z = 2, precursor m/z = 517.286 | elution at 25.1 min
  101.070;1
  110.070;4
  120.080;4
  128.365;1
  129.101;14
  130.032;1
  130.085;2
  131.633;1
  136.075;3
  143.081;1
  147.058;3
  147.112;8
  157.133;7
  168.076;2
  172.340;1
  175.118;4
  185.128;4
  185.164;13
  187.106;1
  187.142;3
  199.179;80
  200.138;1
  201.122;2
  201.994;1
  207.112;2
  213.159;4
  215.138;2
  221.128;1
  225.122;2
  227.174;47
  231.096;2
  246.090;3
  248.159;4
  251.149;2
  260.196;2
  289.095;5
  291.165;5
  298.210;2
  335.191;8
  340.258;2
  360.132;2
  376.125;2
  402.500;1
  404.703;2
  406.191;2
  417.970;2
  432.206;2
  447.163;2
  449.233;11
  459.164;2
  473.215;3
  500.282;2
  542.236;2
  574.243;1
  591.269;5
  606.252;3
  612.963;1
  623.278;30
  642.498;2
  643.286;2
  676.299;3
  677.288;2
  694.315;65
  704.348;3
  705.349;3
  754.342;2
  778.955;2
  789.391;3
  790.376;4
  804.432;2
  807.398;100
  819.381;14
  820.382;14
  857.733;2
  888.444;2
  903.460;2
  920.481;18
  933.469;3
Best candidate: ILIAC[Propionamide]NSTK, 0.90
Modifications: propionamide on C5 | Elemental formula: C44H80N12O14S | Calculated mass: 1032.5638 Da | Bonds covered: 8 of 8 | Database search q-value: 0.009 | Source protein: Peptidase family S9B, dipeptidylpeptidase IV domain protein (Fjoh_1419, A5FK22) | Observed mass: 1032.557 Da | Order not fixed by the main ion series: none
Assigned peaks: y(1)-H2O = 129.101, y(1)-NH3 = 130.085, y(1) = 147.112, internal-IA-CO = 157.133, internal-IA = 185.128, a(2) = 199.179, y(4)^2+ = 225.122, b(2) = 227.174, internal-AC[Propionamide] = 246.090, y(2) = 248.159, internal-C[Propionamide]N = 289.095, internal-LIA = 298.210, y(3) = 335.191, b(3) = 340.258, internal-AC[Propionamide]N = 360.132, internal-C[Propionamide]NS = 376.125, y(4)-NH3 = 432.206, internal-AC[Propionamide]NS = 447.163, y(4) = 449.233, internal-IAC[Propionamide]N = 473.215, y(5)-NH3 = 606.252, y(5) = 623.278, y(6)-H2O = 676.299, y(6)-NH3 = 677.288, y(6) = 694.315, y(7)-H2O = 789.391, y(7)-NH3 = 790.376, y(7) = 807.398, y(8)-NH3 = 903.460, y(8) = 920.481

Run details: Taxonomy: Flavobacterium johnsoniae UW101. Experimental condition: strain: UW101; material: soluble fraction; extract: SDS-PAGE gel bands, trypsin digest. The protein sample was treated with trypsin for digestion. Measurements were performed with Orbitrap Fusion Lumos as the instrument.